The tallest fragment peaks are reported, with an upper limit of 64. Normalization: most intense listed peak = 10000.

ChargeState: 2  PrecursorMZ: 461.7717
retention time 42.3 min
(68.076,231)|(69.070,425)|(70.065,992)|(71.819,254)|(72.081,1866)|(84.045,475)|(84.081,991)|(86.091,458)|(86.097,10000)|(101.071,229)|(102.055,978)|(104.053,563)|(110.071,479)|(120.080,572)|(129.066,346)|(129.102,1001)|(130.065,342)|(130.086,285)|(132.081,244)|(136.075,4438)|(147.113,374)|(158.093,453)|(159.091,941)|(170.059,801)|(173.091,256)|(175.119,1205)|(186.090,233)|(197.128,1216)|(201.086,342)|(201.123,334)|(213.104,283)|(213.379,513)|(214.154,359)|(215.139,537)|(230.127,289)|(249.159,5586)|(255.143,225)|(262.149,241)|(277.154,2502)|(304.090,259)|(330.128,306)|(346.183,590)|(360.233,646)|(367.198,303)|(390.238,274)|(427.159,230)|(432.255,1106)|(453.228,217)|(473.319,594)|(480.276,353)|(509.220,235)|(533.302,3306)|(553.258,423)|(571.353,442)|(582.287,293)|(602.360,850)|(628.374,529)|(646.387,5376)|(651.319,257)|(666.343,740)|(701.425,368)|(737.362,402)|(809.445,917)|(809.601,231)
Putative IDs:
1) IYLTGLSR (85%)
2) IYITGLSR (15%)
The sequence fits with Ile and with Leu.
Molecular formula: C42H71N11O12
Calculated mass: 921.5284 Da
Explained intensity: 62%
Order taken from the database: G5-L6
Fragment ions, assuming the first: [(86.097, "L/I immonium"), (249.159, "a2+"), (646.387, "y6+"), (136.075, "Y immonium"), (533.302, "y5+"), (277.154, "b2+"), (197.128, "internal LT-H2O"), (175.119, "y1+"), (432.255, "y4+"), (809.445, "y7+"), (215.139, "internal LT"), (628.374, "y6-H2O+"), (158.093, "y1-NH3+"), (201.123, "internal LS"), (390.238, "b3+"), (262.149, "y2+")]
Another precursor seems to contribute: QIEAEIVEIGKR [z=3] - y3+ 360.233, y4+ 473.319, y5+ 602.360, y6+ 701.425

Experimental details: organism=Maribacter sp. MAR_2009_72. Experimental condition: strain: MAR_2009_72 (DSM 29384); material: cells; medium: HaHa_100V with 0.3 g/L casamino acids; treatment: galactose; dose: 2 g/L; time: harvest at OD600 0.25. Enzymatic digestion was performed using trypsin. Measured on Q Exactive HF (HCD).